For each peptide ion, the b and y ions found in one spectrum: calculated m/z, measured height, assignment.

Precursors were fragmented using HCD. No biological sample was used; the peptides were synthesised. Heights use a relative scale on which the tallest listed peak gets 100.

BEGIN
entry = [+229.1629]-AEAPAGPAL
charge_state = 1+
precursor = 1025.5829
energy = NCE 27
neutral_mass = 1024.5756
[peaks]
300.19,6 "y3";
301.21,7 "b1";
357.21,7 "y4";
428.25,1 "y5";
430.25,32 "b2";
501.29,100 "b3";
525.30,58 "y6";
596.34,15 "y7";
598.34,9 "b4";
669.38,34 "b5";
725.38,3 "y8";
726.40,42 "b6";
823.45,2 "b7";
894.49,18 "b8"
END

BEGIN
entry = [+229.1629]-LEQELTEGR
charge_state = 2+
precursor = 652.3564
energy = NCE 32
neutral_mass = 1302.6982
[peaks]
175.12,29 "y1";
232.14,100 "y2";
343.25,29 "b1";
361.18,5 "y3";
462.23,7 "y4";
472.30,31 "b2";
575.31,27 "y5";
600.36,17 "b3";
704.36,8 "y6";
729.40,53 "b4";
832.42,21 "y7";
842.48,29 "b5";
943.53,20 "b6";
961.46,29 "y8";
1072.57,37 "b7";
1129.59,16 "b8"
END

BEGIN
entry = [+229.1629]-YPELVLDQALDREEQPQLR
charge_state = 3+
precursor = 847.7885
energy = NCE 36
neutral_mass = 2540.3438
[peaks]
175.12,36 "y1";
288.20,6 "y2";
393.23,83 "b1";
513.31,25 "y4";
528.28,56 "y8²⁺";
619.33,22 "b3";
641.37,25 "y5";
677.86,6 "y11²⁺";
732.41,33 "b4";
741.89,92 "y12²⁺";
770.42,11 "y6";
799.40,6 "y13²⁺";
821.95,3 "b12²⁺";
831.48,33 "b5";
855.94,6 "y14²⁺";
886.48,6 "b13²⁺";
899.46,14 "y7";
905.48,6 "y15²⁺";
944.57,11 "b6";
951.00,17 "b14²⁺";
962.02,17 "y16²⁺";
1015.03,25 "b15²⁺";
1026.54,6 "y17²⁺";
1055.56,11 "y8";
1059.59,39 "b7";
1075.07,100 "y18²⁺";
1127.58,11 "b17²⁺";
1184.12,11 "b18²⁺";
1187.65,6 "b8";
1258.69,6 "b9";
1486.80,8 "b11"
END

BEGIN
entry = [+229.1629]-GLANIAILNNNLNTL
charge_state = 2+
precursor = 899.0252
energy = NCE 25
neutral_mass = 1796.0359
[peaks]
233.15,7 "y2";
347.19,9 "y3";
400.28,4 "b2";
460.28,4 "y4";
471.31,6 "b3";
574.32,3 "y5";
585.36,11 "b4";
688.36,2 "y6";
698.44,31 "b5";
769.48,57 "b6";
802.41,5 "y7";
882.56,100 "b7";
915.49,6 "y8";
995.65,51 "b8";
1109.69,17 "b9";
1223.73,12 "b10";
1337.77,13 "b11";
1450.86,16 "b12"
END

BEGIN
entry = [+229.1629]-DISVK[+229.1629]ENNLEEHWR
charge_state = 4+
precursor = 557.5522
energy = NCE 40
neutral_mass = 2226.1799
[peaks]
175.12,100 "y1";
249.63,16 "y3²⁺";
345.20,33 "b1";
361.20,35 "y2";
458.28,27 "b2";
498.26,45 "y3";
501.32,91 "b5²⁺";
545.31,46 "b3";
565.84,57 "b6²⁺";
622.87,69 "b7²⁺";
627.30,51 "y4";
644.38,16 "b4";
679.89,81 "b8²⁺";
736.43,7 "b9²⁺";
756.34,68 "y5";
800.95,8 "b10²⁺";
869.43,13 "y6";
983.47,4 "y7"
END

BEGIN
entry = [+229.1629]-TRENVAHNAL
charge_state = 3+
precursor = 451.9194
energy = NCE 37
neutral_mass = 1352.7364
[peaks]
132.10,5 "y1";
203.14,4 "y2";
365.71,7 "b4²⁺";
415.24,18 "b5²⁺";
450.76,100 "b6²⁺";
519.29,67 "b7²⁺";
576.31,13 "b8²⁺";
730.40,1 "b4";
829.47,4 "b5";
900.51,20 "b6"
END

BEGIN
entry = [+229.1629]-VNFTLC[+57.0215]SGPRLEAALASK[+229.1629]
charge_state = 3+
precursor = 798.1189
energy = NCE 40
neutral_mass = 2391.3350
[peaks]
329.24,100 "b1";
376.28,86 "y1";
443.28,70 "b2";
463.31,83 "y2";
534.34,88 "y3";
590.35,45 "b3";
594.37,3 "y9²⁺";
642.90,11 "y10²⁺";
647.43,49 "y4";
671.41,14 "y11²⁺";
681.36,19 "b10²⁺";
691.40,72 "b4";
714.92,18 "y12²⁺";
718.47,47 "y5";
737.91,2 "b11²⁺";
789.50,60 "y6";
794.94,13 "y13²⁺";
802.43,24 "b12²⁺";
804.48,62 "b5";
837.95,13 "b13²⁺";
851.48,18 "y14²⁺";
873.46,31 "b14²⁺";
902.00,24 "y15²⁺";
918.55,35 "y7";
930.01,21 "b15²⁺";
964.51,40 "b6";
965.52,33 "b16²⁺";
975.54,23 "y16²⁺";
1009.04,8 "b17²⁺";
1031.63,24 "y8";
1032.56,69 "y17²⁺";
1051.54,31 "b7";
1108.57,47 "b8";
1205.62,4 "b9";
1284.78,3 "y10";
1588.87,6 "y13";
1603.85,3 "b12";
1674.88,4 "b13";
1745.92,4 "b14"
END

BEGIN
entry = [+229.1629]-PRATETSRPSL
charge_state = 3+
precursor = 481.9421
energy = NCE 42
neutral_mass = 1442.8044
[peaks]
132.10,29 "y1";
219.13,32 "y2";
242.17,68 "b2²⁺";
316.19,79 "y3";
328.21,17 "b4²⁺";
392.73,59 "b5²⁺";
443.25,56 "b6²⁺";
472.29,19 "y4";
486.77,46 "b7²⁺";
559.32,57 "y5";
660.37,100 "y6";
784.45,11 "b5";
789.41,41 "y7";
890.46,25 "y8";
961.49,24 "y9";
972.53,13 "b7"
END

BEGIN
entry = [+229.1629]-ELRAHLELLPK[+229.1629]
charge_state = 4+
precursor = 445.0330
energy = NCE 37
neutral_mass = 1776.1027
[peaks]
237.17,24 "y2²⁺";
317.20,1 "b6³⁺";
359.21,2 "b1";
360.21,5 "b7³⁺";
376.28,27 "y1";
397.91,1 "b8³⁺";
418.75,24 "b5²⁺";
473.33,67 "y2";
475.29,14 "b6²⁺";
539.81,100 "b7²⁺";
596.36,25 "b8²⁺";
652.90,2 "b9²⁺";
653.41,1 "y9²⁺";
836.49,1 "b5";
1078.62,2 "b7"
END

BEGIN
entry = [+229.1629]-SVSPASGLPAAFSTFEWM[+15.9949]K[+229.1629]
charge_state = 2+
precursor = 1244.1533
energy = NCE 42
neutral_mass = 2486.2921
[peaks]
317.20,100 "b1";
376.28,41 "y1";
416.27,64 "b2";
503.30,78 "b3";
523.31,4 "y2";
600.36,2 "b4";
671.39,17 "b5";
709.39,3 "y3";
758.42,18 "b6";
815.45,43 "b7";
928.53,25 "b8";
1025.58,1 "b9";
1096.62,5 "b10";
1167.66,2 "b11"
END

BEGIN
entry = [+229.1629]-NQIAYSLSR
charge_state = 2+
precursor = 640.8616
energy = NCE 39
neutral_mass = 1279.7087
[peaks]
175.12,99 "y1";
262.15,14 "y2";
344.21,64 "b1";
375.24,9 "y3";
462.27,15 "y4";
472.27,100 "b2";
585.36,66 "b3";
625.33,15 "y5";
656.39,94 "b4";
696.37,34 "y6";
809.45,24 "y7";
819.46,41 "b5";
906.49,37 "b6";
937.51,18 "y8";
1019.57,4 "b7"
END

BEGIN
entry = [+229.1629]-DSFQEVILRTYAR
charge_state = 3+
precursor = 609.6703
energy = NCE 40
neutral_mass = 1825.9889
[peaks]
175.12,94 "y1";
246.16,6 "y2";
333.69,3 "y5²⁺";
345.20,26 "b1";
390.23,3 "y6²⁺";
409.22,10 "y3";
432.23,44 "b2";
446.77,3 "y7²⁺";
496.31,31 "y8²⁺";
510.27,27 "y4";
560.83,3 "y9²⁺";
579.30,61 "b3";
624.86,5 "y10²⁺";
659.37,9 "b9²⁺";
666.37,3 "y5";
698.39,5 "y11²⁺";
707.36,57 "b4";
709.90,4 "b10²⁺";
741.91,40 "y12²⁺";
779.45,3 "y6";
791.43,13 "b11²⁺";
826.95,7 "b12²⁺";
836.40,100 "b5";
892.54,3 "y7";
935.47,29 "b6";
991.60,4 "y8";
1048.55,9 "b7";
1161.64,2 "b8"
END